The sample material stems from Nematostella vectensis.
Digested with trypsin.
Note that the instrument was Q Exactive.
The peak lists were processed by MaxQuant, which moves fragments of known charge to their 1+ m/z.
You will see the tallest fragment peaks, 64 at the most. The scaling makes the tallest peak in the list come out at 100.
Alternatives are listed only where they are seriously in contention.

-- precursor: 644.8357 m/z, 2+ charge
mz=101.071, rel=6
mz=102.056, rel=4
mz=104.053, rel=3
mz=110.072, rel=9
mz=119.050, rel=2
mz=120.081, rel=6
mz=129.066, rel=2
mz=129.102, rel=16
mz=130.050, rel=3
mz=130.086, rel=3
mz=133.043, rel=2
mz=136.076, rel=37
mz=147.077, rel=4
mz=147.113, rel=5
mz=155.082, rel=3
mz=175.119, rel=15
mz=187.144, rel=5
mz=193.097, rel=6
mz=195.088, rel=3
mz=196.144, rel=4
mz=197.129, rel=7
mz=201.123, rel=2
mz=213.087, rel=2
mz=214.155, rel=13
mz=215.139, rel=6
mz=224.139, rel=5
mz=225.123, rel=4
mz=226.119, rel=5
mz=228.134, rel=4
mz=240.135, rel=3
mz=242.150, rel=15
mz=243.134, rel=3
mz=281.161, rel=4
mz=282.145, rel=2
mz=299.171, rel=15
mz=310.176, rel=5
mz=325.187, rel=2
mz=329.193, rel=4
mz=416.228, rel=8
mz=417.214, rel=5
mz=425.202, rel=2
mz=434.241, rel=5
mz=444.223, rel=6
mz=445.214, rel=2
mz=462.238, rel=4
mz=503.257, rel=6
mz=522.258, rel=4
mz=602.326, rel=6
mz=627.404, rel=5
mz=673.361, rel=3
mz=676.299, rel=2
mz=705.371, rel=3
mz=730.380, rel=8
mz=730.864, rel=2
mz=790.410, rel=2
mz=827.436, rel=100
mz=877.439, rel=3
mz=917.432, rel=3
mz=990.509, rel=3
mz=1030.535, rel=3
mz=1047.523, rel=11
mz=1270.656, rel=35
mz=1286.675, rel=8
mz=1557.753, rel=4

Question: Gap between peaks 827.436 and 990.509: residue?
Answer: Observed difference: 163.073. Matching residue: tyrosine (Y). Residue mass: 163.063.

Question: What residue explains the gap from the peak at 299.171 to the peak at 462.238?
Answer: They sit 163.067 apart, and that matches tyrosine (Y) (residue mass 163.063).

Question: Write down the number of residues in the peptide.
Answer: The peptide is 13 residues long.

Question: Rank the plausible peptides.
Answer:
#1 QLGYPGAVSSPGR (99%)

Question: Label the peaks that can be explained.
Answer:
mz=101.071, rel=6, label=a1
mz=102.056, rel=4, label=unassigned
mz=104.053, rel=3, label=unassigned
mz=110.072, rel=9, label=unassigned
mz=119.050, rel=2, label=unassigned
mz=120.081, rel=6, label=unassigned
mz=129.066, rel=2, label=internal-GA
mz=129.102, rel=16, label=unassigned
mz=130.050, rel=3, label=unassigned
mz=130.086, rel=3, label=unassigned
mz=133.043, rel=2, label=unassigned
mz=136.076, rel=37, label=Imm-Y
mz=147.077, rel=4, label=unassigned
mz=147.113, rel=5, label=unassigned
mz=155.082, rel=3, label=internal-PG
mz=175.119, rel=15, label=y1
mz=187.144, rel=5, label=unassigned
mz=193.097, rel=6, label=unassigned
mz=195.088, rel=3, label=unassigned
mz=196.144, rel=4, label=unassigned
mz=197.129, rel=7, label=unassigned
mz=201.123, rel=2, label=unassigned
mz=213.087, rel=2, label=unassigned
mz=214.155, rel=13, label=a2
mz=215.139, rel=6, label=unassigned
mz=224.139, rel=5, label=b2-H2O
mz=225.123, rel=4, label=b2-NH3
mz=226.119, rel=5, label=internal-PGA
mz=228.134, rel=4, label=internal-GAV
mz=240.135, rel=3, label=unassigned
mz=242.150, rel=15, label=b2
mz=243.134, rel=3, label=unassigned
mz=281.161, rel=4, label=b3-H2O
mz=282.145, rel=2, label=b3-NH3
mz=299.171, rel=15, label=b3
mz=310.176, rel=5, label=unassigned
mz=325.187, rel=2, label=internal-PGAV
mz=329.193, rel=4, label=y3
mz=416.228, rel=8, label=y4
mz=417.214, rel=5, label=unassigned
mz=425.202, rel=2, label=unassigned
mz=434.241, rel=5, label=a4
mz=444.223, rel=6, label=b4-H2O
mz=445.214, rel=2, label=unassigned
mz=462.238, rel=4, label=b4
mz=503.257, rel=6, label=y5
mz=522.258, rel=4, label=unassigned
mz=602.326, rel=6, label=y6
mz=627.404, rel=5, label=unassigned
mz=673.361, rel=3, label=y7
mz=676.299, rel=2, label=unassigned
mz=705.371, rel=3, label=unassigned
mz=730.380, rel=8, label=y8
mz=730.864, rel=2, label=unassigned
mz=790.410, rel=2, label=unassigned
mz=827.436, rel=100, label=y9
mz=877.439, rel=3, label=unassigned
mz=917.432, rel=3, label=unassigned
mz=990.509, rel=3, label=y10
mz=1030.535, rel=3, label=unassigned
mz=1047.523, rel=11, label=y11
mz=1270.656, rel=35, label=unassigned
mz=1286.675, rel=8, label=unassigned
mz=1557.753, rel=4, label=unassigned

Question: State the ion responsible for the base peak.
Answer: m/z 827.436 is identified as y9, representing the last 9 residues (PGAVSSPGR), charge 1+.

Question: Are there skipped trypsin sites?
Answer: None.

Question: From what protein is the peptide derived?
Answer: SRCR domain-containing protein (NEMVEDRAFT_v1g152446, A7TAJ1), residues 161 to 173 (not unique: other genes encoding it, 1).

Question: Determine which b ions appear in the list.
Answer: b2, b3 and b4.